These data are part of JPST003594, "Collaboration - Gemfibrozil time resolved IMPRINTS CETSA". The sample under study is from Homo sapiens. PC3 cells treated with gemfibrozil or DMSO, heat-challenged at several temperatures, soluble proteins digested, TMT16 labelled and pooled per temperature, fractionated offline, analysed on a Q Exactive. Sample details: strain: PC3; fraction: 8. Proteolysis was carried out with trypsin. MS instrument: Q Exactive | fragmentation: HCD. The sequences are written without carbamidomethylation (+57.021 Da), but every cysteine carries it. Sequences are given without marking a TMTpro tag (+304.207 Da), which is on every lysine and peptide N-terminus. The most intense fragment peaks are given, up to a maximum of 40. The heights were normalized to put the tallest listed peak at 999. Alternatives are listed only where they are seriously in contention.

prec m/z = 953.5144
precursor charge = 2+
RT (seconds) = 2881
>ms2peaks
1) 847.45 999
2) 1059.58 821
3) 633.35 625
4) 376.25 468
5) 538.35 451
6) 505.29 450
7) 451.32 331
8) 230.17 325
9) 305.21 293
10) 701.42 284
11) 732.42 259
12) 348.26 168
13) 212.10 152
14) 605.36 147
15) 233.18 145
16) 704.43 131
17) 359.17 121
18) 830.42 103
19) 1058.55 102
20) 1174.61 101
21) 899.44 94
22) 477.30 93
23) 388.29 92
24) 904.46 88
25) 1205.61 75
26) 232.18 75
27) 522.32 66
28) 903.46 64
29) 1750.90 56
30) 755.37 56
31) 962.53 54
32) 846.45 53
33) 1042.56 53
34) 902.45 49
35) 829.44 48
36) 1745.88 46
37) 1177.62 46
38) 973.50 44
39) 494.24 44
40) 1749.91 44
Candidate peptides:
1) AEQVDPNFYSK	99%
Mods: only the fixed ones | Calculated mass: 1905.0129 Da | Precursor error: +0.7 ppm | Share of listed intensity explained: 83% | From protein: Regulator of microtubule dynamics protein 1 (RMDN1, Q96DB5) | Residues: 251-261 | Observed mass: 1905.014 Da | Order not fixed by the main ion series: none
Fragment ions:
internal-PN	212.10
cleaved tag	305.21
a1	348.26
internal-PNF	359.17
b1	376.25
y1	451.32
a2	477.30
b2	505.29
y2	538.35
a3	605.36
b3	633.35
y3	701.42
a4	704.43
b4	732.42
b5-H2O	829.44
b5-NH3	830.42
b5	847.45
y5	962.53
y6-NH3	1042.56
b7	1058.55
y6	1059.58
y7	1174.61
a8	1177.62
b8	1205.61